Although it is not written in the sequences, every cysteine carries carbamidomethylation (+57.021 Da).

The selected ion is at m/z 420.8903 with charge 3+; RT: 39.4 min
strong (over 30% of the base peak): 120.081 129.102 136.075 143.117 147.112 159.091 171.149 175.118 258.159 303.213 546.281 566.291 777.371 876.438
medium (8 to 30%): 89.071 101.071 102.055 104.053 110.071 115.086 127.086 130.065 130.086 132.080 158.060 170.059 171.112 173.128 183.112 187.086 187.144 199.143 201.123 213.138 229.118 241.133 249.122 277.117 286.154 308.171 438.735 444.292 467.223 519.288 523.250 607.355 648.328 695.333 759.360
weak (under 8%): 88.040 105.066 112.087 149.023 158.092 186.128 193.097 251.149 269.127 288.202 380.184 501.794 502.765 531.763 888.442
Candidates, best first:
1. VVWVEETDKR 99%
Formula: C56H89N15O18
Theoretical neutral mass: 1259.6510 Da
Error: -1.5 ppm
Source protein: RNA helicase (LOC115587515, A0A671TVN7)
Protein positions: 482-491
Neutral mass: 1259.649 Da
Stretches of unproven order: T7-D8
Assigned peaks: 88.040 = immonium D, 102.055 = immonium E, 112.087 = immonium R-NH3, 158.092 = y1-NH3, 159.091 = immonium W, 171.149 = a2, 175.118 = y1, 199.143 = b2, 303.213 = y2, 380.184 = y6-H2O++, 519.288 = y4, 523.250 = y8-NH3++, 531.763 = y8++, 648.328 = y5, 759.360 = y6-H2O, 777.371 = y6, 876.438 = y7

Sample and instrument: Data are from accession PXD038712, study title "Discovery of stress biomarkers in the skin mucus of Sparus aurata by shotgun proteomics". The analysed material came from Sparus aurata. Sample details: material: skin mucus; treatment: repeated net-handling. The proteins underwent trypsin digestion. MS/MS acquired on Q Exactive.